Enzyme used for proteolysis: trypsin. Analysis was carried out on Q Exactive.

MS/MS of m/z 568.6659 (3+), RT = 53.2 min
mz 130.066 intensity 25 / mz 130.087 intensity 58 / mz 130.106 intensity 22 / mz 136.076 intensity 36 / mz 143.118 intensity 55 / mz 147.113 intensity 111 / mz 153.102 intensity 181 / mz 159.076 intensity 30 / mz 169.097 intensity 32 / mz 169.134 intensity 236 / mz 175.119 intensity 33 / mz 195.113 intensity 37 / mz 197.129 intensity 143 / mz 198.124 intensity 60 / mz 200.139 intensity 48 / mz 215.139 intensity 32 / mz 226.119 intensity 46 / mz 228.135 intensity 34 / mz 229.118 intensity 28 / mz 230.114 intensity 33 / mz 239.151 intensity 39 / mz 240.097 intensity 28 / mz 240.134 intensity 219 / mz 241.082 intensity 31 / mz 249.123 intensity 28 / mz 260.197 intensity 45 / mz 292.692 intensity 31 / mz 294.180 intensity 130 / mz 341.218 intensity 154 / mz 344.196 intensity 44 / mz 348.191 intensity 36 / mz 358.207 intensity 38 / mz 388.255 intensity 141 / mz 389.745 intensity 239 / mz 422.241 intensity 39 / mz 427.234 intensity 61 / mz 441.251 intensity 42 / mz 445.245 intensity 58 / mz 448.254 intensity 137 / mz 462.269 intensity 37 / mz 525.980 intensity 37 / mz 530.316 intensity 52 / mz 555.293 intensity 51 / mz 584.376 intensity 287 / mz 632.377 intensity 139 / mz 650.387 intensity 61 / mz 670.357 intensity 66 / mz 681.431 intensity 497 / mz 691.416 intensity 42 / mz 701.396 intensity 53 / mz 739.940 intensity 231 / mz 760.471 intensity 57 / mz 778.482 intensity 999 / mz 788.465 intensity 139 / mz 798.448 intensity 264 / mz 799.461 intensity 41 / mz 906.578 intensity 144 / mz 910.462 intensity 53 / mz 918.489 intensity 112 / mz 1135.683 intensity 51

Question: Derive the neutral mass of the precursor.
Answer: Neutral mass = 3 × (m/z − 1.00728) = 1702.976 Da.

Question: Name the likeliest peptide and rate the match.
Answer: [Carbamidomethyl]-APPVFTQKPPPVGALK
Assignment confidence: 85%
Other possibilities: none of these (prob. 15%)

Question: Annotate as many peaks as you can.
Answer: y8 at 778.482, y7 at 681.431, y6 at 584.376, y8(2+) at 389.745, internal PV-CO at 169.134, y14(2+) at 739.940, y7(2+) at 341.218, y9 at 906.578, internal PV at 197.129, y4 at 388.255, y15(2+) at 788.465, internal PPPVG at 448.254, internal PPV at 294.180, y1 at 147.113, b6 at 670.357, a2 at 198.124, internal PVFT at 445.245, y1-NH3 at 130.087, internal PVFTQK at 701.396, y11 at 1135.683, b2 at 226.119, y2 at 260.197, internal PVF at 344.196, y13(2+) at 691.416, internal PPVF at 441.251, b4 at 422.241, internal TQK at 358.207, internal PP at 195.113, y15(3+) at 525.980, internal VFT at 348.191, internal VGA at 228.135, internal TQ at 230.114, y6(2+) at 292.692, internal FT at 249.123